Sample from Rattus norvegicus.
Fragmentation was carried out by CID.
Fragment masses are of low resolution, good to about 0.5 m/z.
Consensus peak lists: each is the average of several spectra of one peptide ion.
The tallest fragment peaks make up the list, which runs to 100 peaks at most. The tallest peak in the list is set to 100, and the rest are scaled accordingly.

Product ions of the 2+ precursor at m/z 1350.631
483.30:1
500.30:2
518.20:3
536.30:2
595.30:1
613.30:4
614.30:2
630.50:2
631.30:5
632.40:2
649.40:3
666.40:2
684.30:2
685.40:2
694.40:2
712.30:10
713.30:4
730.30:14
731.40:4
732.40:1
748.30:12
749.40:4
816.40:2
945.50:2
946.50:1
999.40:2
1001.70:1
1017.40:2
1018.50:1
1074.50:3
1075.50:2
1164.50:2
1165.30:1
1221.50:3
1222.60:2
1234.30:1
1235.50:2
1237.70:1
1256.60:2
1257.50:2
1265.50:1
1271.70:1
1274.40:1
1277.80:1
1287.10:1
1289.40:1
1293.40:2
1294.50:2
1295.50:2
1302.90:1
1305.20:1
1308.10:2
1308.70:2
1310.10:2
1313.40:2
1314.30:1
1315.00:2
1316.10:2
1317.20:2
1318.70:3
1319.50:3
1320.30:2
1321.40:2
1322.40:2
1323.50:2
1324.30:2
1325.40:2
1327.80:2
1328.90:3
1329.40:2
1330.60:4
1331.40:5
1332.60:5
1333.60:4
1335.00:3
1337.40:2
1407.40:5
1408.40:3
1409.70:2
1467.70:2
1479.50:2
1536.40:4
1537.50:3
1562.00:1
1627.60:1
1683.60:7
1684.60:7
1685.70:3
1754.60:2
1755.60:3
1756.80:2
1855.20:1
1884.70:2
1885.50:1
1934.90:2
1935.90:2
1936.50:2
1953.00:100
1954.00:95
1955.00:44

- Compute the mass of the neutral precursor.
  It is 2699.247 Da, since (m/z − 1.00728) × 2 gives that value.

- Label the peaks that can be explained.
  518.20 = b5-18, 613.30 = y5-17, 614.30 = y5-17 13C, 631.30 = b6-18, 632.40 = b6-18 13C, 649.40 = b6, 730.30 = b7-18, 731.40 = b7-18 13C, 748.30 = b7, 749.40 = b7 13C, 816.40 = y6, 1017.40 = b10, 1018.50 = b10 13C, 1074.50 = y8, 1075.50 = y8 13C, 1221.50 = y9, 1222.60 = y9 13C, 1256.60 = y20^2+, 1293.40 = b12, 1294.50 = b12 13C, 1407.40 = y10, 1408.40 = y10 13C, 1683.60 = y12, 1684.60 = y12 13C, 1754.60 = y13, 1755.60 = b15, 1934.90 = y15-18, 1953.00 = y15, 1954.00 = y15 13C

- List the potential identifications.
  STM(+15.99)TVLVPTAFEWFEEWQEEPK (confident, 99%)

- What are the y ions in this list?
  y6, y8, y9, y10, y12, y13, y15 and y20.